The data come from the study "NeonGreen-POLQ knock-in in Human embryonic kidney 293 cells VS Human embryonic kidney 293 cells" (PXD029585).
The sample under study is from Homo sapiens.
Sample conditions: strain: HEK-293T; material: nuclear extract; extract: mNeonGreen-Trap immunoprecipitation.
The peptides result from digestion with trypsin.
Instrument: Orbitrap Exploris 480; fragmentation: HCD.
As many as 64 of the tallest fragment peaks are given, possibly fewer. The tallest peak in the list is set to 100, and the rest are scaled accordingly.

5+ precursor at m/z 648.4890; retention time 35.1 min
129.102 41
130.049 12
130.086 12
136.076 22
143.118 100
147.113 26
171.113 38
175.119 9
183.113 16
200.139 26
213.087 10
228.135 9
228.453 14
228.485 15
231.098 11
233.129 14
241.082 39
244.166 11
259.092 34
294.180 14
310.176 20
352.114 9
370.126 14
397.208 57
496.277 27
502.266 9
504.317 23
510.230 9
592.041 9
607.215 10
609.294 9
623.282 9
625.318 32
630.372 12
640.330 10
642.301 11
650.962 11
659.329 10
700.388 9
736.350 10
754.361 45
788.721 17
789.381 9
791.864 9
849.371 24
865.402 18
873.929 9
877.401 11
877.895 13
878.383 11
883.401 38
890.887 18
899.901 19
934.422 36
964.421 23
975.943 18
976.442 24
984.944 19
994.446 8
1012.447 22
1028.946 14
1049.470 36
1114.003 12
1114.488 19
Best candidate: AVSDVHAVKEDRENSDDTEEEEEEVSYK
Reliability: 99%
Calculated monoisotopic mass: 3237.4069 Da; Bonds covered: 13 of 27; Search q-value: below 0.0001; Protein: Zinc finger protein 652 (ZNF652, Q9Y2D9); Location: 86-113; Species: Homo sapiens; Measured neutral mass: 3237.409 Da; Order not shown by the fragments: A1-V2, S3-H6, A7-D17
Assignments: 129.102 = y1-H2O+, 130.086 = y1-NH3+, 136.076 = imm(Y), 143.118 = a2+, 147.113 = y1+, 171.113 = b2+, 213.087 = int(TE-H2O), 231.098 = int(TE), 241.082 = int(EE-H2O), 259.092 = int(EE), 310.176 = y2+, 397.208 = y3+, 496.277 = y4+, 609.294 = b6+, 623.282 = b17+++, 625.318 = y5+, 736.350 = y6-H2O+, 754.361 = y6+, 883.401 = y7+, 934.422 = b17++, 975.943 = b18-H2O++, 976.442 = b18-NH3++, 984.944 = b18++, 1012.447 = y8+, 1049.470 = b19++